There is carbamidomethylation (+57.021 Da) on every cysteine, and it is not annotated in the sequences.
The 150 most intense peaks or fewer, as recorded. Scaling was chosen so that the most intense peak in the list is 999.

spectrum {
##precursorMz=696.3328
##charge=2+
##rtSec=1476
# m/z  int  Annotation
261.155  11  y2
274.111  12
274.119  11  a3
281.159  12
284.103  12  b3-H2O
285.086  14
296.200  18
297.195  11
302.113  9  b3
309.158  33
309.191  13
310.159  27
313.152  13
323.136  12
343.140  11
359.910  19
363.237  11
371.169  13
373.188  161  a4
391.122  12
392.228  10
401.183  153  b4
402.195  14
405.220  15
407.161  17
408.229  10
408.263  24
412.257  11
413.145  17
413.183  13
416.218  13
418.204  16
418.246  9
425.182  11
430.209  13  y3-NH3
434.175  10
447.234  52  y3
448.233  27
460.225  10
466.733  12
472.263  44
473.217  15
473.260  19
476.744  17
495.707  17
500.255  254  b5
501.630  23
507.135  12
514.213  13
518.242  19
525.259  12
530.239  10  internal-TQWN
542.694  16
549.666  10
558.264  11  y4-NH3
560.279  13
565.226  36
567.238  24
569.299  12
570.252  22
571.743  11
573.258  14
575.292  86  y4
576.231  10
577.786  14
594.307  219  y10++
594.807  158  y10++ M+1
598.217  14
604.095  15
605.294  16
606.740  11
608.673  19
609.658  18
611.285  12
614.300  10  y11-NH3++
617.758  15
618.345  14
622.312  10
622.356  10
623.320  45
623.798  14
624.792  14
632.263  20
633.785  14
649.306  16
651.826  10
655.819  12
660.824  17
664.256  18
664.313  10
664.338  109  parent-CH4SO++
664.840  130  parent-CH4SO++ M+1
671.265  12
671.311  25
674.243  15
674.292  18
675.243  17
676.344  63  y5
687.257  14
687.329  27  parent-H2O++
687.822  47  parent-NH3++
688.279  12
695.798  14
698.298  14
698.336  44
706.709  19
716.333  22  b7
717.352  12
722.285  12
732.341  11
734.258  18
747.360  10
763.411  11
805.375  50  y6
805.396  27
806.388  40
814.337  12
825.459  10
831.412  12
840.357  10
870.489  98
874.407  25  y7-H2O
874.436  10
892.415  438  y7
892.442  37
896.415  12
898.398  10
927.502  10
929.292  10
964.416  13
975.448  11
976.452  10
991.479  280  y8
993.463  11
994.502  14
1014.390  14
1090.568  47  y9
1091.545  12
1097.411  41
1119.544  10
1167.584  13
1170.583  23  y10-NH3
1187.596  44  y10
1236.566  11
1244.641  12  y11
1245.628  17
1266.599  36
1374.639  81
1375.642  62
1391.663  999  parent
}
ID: M(ox)GPVVSETQWNK [firm, 99%]
Theoretical neutral mass: 1390.6551 Da
Precursor mass error: -2.9 ppm
Explained intensity: 62%
Bonds covered: 10 of 11
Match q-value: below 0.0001
Protein: Aldehyde dehydrogenase (CCNA_00424, A0A0H3C6U9)
Residues: 317-328
Species: Caulobacter vibrioides

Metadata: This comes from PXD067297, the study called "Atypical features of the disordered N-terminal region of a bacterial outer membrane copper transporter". Taxon: Caulobacter vibrioides NA1000. Enzyme: trypsin. Instrument = timsTOF Pro.